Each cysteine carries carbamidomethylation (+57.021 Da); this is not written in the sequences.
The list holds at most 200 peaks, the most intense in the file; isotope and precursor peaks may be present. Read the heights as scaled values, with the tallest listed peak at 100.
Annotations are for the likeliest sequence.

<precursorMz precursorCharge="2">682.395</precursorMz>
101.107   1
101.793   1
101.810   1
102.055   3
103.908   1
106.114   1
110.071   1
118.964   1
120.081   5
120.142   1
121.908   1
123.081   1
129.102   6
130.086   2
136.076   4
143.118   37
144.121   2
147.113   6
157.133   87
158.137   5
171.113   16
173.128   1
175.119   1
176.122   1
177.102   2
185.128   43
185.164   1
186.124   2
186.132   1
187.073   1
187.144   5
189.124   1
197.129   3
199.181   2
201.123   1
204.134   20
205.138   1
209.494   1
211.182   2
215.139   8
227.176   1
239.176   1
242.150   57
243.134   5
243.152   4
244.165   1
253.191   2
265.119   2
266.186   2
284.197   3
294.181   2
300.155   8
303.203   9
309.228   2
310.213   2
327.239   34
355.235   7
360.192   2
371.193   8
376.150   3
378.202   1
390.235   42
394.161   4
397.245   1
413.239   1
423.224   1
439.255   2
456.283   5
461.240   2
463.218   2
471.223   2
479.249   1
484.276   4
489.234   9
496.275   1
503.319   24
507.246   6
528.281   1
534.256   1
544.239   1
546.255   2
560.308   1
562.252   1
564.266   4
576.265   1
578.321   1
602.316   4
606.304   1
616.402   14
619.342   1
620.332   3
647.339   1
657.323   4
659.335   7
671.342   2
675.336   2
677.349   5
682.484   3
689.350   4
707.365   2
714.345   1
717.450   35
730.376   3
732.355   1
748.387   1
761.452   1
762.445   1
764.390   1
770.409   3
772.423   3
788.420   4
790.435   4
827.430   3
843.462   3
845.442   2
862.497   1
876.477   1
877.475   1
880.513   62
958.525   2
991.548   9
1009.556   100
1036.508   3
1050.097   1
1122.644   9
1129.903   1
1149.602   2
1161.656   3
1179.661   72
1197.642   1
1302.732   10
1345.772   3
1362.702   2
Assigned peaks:
| m/z | ion |
|---|---|
| 101.107 | Imm-K |
| 102.055 | Imm-E |
| 129.102 | y1-H2O |
| 130.086 | y1-NH3 |
| 136.076 | Imm-Y |
| 143.118 | int. LG-CO |
| 144.121 | int. LG-CO isotope |
| 147.113 | y1 |
| 157.133 | a2 |
| 158.137 | a2 isotope |
| 171.113 | int. LG |
| 173.128 | int. IS-CO |
| 185.128 | b2 |
| 186.124 | y2-H2O |
| 186.132 | b2 isotope |
| 187.144 | int. TI-CO |
| 197.129 | int. TI-H2O |
| 199.181 | int. II-CO |
| 201.123 | int. IS |
| 204.134 | y2 |
| 205.138 | y2 isotope |
| 215.139 | int. TI |
| 227.176 | int. II |
| 242.150 | b3 |
| 243.134 | int. IE |
| 243.152 | b3 isotope |
| 265.119 | int. YT |
| 284.197 | int. LGI |
| 300.155 | int. GIE |
| 303.203 | y3 |
| 327.239 | a4 |
| 355.235 | b4 |
| 360.192 | int. YTI-H2O |
| 376.150 | int. EYT-H2O |
| 378.202 | int. YTI |
| 390.235 | y4 |
| 394.161 | int. EYT |
| 413.239 | int. LGIE |
| 456.283 | a5 |
| 463.218 | int. GIEY |
| 484.276 | b5 |
| 496.275 | y9-H2O 2+ |
| 503.319 | y5 |
| 507.246 | int. IEYT |
| 616.402 | y6 |
| 619.342 | a6 |
| 647.339 | b6 |
| 717.450 | y7 |
| 730.376 | b7-H2O |
| 748.387 | b7 |
| 843.462 | b8-H2O |
| 862.497 | y8-H2O |
| 880.513 | y8 |
| 991.548 | y9-H2O |
| 1009.556 | y9 |
| 1122.644 | y10 |
| 1161.656 | y11-H2O |
| 1179.661 | y11 |
Peptide candidates: {"ALGIEYTIISVGK": "99%"}
Modified residues: none
Calculated mass: 1362.7759 Da
Explained intensity: 84%
Bond coverage: 11 of 12
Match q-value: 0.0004
Neutral mass: 1362.775 Da
Order not fixed by the main ion series: A1-L2

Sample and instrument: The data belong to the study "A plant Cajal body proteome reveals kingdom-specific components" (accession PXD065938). The sample analysed here came from Nicotiana benthamiana. Conditions of this sample: material: leaf nuclear fractions and isolated Cajal bodies; extract: fluorescence-activated sorted nuclei and particles, crosslink reversed; method: label-free, Orbitrap Exploris 480, top20 HCD; pooled peak list. The proteins were cleaved with trypsin. Processing: isotope clusters collapsed and converted to charge 1; other peaks left as measured.